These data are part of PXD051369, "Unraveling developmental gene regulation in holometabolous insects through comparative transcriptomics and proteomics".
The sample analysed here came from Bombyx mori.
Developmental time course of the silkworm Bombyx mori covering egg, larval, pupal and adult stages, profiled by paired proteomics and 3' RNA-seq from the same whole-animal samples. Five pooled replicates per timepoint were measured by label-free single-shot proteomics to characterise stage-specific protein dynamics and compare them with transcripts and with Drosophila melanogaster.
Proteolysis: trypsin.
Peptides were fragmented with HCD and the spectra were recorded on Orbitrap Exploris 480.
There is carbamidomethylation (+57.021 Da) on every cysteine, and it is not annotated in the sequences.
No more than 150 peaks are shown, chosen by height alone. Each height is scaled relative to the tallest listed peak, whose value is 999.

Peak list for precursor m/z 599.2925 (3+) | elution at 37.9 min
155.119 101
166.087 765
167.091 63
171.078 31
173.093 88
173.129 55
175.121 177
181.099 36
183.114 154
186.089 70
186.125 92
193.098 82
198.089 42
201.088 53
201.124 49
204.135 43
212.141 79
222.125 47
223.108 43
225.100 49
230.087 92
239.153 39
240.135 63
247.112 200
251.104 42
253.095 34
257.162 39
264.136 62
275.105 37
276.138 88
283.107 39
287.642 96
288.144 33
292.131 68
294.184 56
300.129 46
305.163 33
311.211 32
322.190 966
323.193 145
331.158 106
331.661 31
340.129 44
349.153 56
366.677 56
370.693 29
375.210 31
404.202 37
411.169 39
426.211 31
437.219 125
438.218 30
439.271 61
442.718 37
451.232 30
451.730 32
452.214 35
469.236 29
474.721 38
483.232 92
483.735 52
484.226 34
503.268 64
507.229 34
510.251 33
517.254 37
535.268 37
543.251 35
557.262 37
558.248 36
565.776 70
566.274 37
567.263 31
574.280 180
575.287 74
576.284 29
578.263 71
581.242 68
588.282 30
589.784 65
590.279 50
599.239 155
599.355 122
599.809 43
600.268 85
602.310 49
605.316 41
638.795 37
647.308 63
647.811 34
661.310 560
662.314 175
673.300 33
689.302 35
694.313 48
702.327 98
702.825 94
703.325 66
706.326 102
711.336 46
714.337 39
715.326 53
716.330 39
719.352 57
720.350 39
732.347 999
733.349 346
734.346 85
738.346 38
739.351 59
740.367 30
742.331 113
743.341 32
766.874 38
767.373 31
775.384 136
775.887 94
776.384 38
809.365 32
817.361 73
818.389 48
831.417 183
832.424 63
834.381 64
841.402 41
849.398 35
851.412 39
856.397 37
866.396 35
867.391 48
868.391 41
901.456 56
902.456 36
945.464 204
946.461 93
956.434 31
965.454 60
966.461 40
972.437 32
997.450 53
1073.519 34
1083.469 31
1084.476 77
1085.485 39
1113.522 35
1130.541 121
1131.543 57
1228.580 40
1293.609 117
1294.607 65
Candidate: VM[Oxidation]KQYGQNVASHDFR
Chance of being right: 99%
Molecular formula: C77H118N24O24S; Monoisotopic mass: 1794.8472 Da; Precursor error: +4.7 ppm; Bonds covered: 14 of 14; Source protein: Egg-specific protein (693022, Q17219); Location: 450-464; Organism: Bombyx mori; Precursor neutral mass: 1794.856 Da; Order not shown by the fragments: none
Fragment ions:
- y1, 175.12
- b2-CH4SO, 183.11
- internal-GQ, 186.09
- internal-SH, 225.10
- b2, 247.11
- internal-HD, 253.10
- internal-KQ, 257.16
- internal-QY-CO, 264.14
- internal-M[Oxidation]K, 276.14
- y4²⁺, 287.64
- y4²⁺ iso1, 288.14
- internal-QY, 292.13
- y2-NH3, 305.16
- b3-CH4SO, 311.21
- y2, 322.19
- y2 iso1, 323.19
- y5²⁺, 331.16
- y5²⁺ iso1, 331.66
- internal-SHD, 340.13
- internal-QYG, 349.15
- y6²⁺, 366.68
- b3, 375.21
- internal-M[Oxidation]KQ, 404.20
- b7²⁺, 426.21
- y3, 437.22
- b4-CH4SO, 439.27
- b8-NH3²⁺, 474.72
- b8²⁺, 483.23
- b8²⁺ iso1, 483.74
- b4, 503.27
- y10-NH3²⁺, 557.26
- y10²⁺, 565.78
- y14³⁺, 566.27
- internal-M[Oxidation]KQY, 567.26
- y4, 574.28
- y4 iso1, 575.29
- y11-NH3²⁺, 638.80
- y11²⁺, 647.31
- y11²⁺ iso1, 647.81
- y5, 661.31
- y5 iso1, 662.31
- y12-H2O²⁺, 702.33
- y12-H2O²⁺ iso1, 702.83
- y12-H2O²⁺ iso2, 703.33
- b6-NH3, 706.33
- y12²⁺, 711.34
- y6-H2O, 714.34
- y6-NH3, 715.33
- y6-NH3 iso1, 716.33
- y6, 732.35
- y6 iso1, 733.35
- y6 iso2, 734.35
- y13-NH3²⁺, 766.87
- y13-NH3²⁺ iso1, 767.37
- y13²⁺, 775.38
- y13²⁺ iso1, 775.89
- y13²⁺ iso2, 776.38
- y7, 831.42
- y7 iso1, 832.42
- b7-NH3, 834.38
- b7, 851.41
- b8-CH4SO, 901.46
- b8-CH4SO iso1, 902.46
- y8, 945.46
- y8 iso1, 946.46
- b8, 965.45
- b8 iso1, 966.46
- y9, 1073.52
- y10-NH3, 1113.52
- y10, 1130.54
- y10 iso1, 1131.54
- y11, 1293.61
- y11 iso1, 1294.61
Probably mixed in: LSYQQACAEK, charge 2, m/z 599.29; its peaks: b2 201.12, y4 507.23, y5 578.26, y8 997.45, y9 1084.48